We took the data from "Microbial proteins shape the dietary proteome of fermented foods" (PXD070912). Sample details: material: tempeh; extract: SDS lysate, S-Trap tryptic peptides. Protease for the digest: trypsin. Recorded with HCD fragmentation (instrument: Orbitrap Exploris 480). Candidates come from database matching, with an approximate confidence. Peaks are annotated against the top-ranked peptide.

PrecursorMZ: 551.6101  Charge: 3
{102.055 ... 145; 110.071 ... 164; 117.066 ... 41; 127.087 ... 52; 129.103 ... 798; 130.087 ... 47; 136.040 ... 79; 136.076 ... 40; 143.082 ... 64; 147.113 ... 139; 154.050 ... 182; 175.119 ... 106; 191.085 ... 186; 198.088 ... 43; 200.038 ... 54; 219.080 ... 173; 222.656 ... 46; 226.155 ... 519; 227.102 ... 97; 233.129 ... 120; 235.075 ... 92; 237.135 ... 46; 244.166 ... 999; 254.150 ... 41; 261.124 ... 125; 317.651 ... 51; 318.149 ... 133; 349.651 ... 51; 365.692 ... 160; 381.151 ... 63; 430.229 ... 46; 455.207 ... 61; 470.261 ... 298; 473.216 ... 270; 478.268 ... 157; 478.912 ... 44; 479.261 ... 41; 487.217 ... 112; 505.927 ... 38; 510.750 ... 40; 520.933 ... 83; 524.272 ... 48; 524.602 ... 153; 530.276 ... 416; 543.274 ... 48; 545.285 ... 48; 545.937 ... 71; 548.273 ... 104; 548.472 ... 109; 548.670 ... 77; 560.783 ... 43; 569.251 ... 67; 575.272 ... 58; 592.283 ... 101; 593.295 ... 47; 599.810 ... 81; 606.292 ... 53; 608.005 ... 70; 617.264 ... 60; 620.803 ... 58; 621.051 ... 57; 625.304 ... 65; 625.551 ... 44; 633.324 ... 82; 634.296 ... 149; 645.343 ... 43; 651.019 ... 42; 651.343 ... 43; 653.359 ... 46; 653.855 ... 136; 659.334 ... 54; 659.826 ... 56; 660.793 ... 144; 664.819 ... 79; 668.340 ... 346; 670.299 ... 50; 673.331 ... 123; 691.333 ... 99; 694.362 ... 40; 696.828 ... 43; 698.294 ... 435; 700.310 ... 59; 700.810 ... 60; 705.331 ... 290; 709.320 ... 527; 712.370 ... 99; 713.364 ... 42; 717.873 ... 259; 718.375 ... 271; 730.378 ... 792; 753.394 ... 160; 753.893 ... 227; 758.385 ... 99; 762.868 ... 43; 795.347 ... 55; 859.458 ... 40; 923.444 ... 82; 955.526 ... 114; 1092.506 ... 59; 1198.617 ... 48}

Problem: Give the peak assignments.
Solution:
m/z 147.113: y1 +K
m/z 244.166: y2 +P
m/z 470.261: y4 +PE
m/z 633.324: y5 +Y
m/z 730.378: y6 +P
m/z 365.692: y6 2+
m/z 955.526: y8 +PK
m/z 478.268: y8 2+
m/z 1198.617: y10 +NE
m/z 599.810: y10 2+
m/z 668.340: y11 2+ +H
m/z 717.873: y12 2+ +V
m/z 753.394: y13 2+ +A
m/z 219.080: b2 +M(+15.99)A
m/z 318.149: b3 +V
m/z 455.207: b4 +H
m/z 569.251: b5 +N
m/z 698.294: b6 +E
m/z 349.651: b6 2+
m/z 795.347: b7 +P
m/z 923.444: b8 +K
m/z 510.750: b9 2+ +P
m/z 592.283: b10 2+ +Y
m/z 705.331: b12 2+ +PE
m/z 129.103: y1-H2O
m/z 130.087: y1-NH3
m/z 226.155: y2-H2O
m/z 712.370: y6-H2O
m/z 659.334: y11-H2O 2+
m/z 659.826: y11-NH3 2+
m/z 254.150: b3-CH4SO
m/z 634.296: b6-CH4SO
m/z 191.085: a2
m/z 670.299: a6
m/z 530.276: parent-CH4SO 3+
m/z 545.937: parent-NH3 3+
m/z 227.102: int(EP)
m/z 233.129: int(PY-CO)
m/z 237.135: int(VH)
m/z 261.124: int(PY)
m/z 381.151: int(HNE)
m/z 487.217: int(PYPE)
m/z 102.055: imm. E
m/z 110.071: imm. H
m/z 136.076: imm. Y
m/z 718.375: y12 2+ iso1
m/z 753.893: y13 2+ iso1

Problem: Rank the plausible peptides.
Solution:
- M(+15.99)AVHNEPKPYPEPK 99%